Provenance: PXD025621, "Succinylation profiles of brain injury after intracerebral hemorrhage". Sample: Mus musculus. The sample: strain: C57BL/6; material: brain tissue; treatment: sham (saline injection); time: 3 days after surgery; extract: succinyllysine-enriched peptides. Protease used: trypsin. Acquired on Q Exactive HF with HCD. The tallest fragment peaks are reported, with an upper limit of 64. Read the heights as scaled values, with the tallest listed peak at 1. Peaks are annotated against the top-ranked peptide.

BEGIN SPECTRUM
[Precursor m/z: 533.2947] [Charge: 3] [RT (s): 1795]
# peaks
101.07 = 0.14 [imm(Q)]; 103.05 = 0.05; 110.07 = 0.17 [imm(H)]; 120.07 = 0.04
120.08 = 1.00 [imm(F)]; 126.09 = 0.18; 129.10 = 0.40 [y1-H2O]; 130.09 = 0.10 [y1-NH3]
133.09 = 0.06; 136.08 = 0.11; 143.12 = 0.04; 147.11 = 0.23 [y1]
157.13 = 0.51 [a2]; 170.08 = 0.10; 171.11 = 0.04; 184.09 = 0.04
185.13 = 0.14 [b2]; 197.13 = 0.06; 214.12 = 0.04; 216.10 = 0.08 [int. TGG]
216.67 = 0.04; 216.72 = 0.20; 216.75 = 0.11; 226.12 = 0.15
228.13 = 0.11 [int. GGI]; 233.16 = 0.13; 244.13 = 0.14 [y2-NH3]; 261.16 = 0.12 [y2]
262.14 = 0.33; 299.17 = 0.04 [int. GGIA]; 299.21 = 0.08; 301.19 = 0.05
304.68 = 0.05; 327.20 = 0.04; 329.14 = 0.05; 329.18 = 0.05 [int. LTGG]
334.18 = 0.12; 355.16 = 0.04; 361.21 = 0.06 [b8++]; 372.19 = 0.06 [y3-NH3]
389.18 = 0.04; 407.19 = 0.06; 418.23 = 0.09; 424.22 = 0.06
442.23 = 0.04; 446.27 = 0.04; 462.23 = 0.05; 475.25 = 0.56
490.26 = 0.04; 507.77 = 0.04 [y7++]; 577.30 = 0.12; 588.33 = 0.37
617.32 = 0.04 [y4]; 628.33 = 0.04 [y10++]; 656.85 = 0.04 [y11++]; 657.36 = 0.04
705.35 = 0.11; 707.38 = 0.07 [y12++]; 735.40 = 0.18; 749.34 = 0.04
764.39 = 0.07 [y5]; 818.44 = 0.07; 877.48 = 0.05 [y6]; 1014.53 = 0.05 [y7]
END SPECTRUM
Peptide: ALTGGIAHLFK[Succinyl]QNK - 0.99
Modifications: succinylation on K11; Formula: C72H116N20O21; Precursor mass error: -0.1 ppm; Explained intensity: 48%; Cleavages seen: 9 of 13; Order not shown by the fragments: A1-L2, G5-A7, K11-Q12